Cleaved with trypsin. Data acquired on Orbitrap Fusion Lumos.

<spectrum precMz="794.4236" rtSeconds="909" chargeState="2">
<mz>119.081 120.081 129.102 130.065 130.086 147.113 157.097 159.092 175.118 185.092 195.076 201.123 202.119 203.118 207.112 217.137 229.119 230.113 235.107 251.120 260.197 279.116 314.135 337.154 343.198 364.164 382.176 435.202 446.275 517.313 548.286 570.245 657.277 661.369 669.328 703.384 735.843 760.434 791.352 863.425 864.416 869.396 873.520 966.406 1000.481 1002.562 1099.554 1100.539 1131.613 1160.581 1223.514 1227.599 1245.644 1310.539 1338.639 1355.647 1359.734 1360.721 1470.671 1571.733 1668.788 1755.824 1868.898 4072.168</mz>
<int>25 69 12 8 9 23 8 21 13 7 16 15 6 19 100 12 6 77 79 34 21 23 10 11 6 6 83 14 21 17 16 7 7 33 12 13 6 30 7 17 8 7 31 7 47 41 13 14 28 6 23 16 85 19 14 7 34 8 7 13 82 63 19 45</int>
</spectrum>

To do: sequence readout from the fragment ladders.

The precursor's neutral mass is 1586.833 Da, given m/z 794.4236 and charge 2+.

Stepping through the y ions from the C-terminus, beginning from water plus a proton (19.018):
y1 175.118: +156.100 = R
y3 435.202: +260.084 = a gap that fits E + M (order open)
y4 548.286: +113.084 = L/I
y5 661.369: +113.083 = L/I
y6 760.434: +99.065 = V
y7 873.520: +113.086 = L/I
y8 1002.562: +129.042 = E
y9 1131.613: +129.051 = E
y10 1245.644: +114.031 = N
From the final y ion to the whole peptide (MH+): 342.20 = a gap that fits R + W (order open)

b series, N-terminal end first, starting from the mass of a proton (1.007):
b2 230.113: +229.106 = a gap that fits Q + T (order open)
b3 343.198: +113.085 = L/I

What the steps support is [229.106]LNEELVLL[260.084]R; they leave the rest open. L = Leu or Ile.

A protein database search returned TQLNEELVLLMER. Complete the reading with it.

229.106: TQ, 229.106 by calculation
260.084: ME, 260.083 by calculation
Its calculated mass is 1586.834 Da, and the precursor gives 1586.833.

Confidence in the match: high, 99%
Assigned peaks: y1+ 175.118 | a2+ 202.119 | b2+ 230.113 | b3+ 343.198 | y3+ 435.202 | y4+ 548.286 | y5+ 661.369 | y6+ 760.434 | y7+ 873.520 | y8+ 1002.562 | y9+ 1131.613 | y10+ 1245.644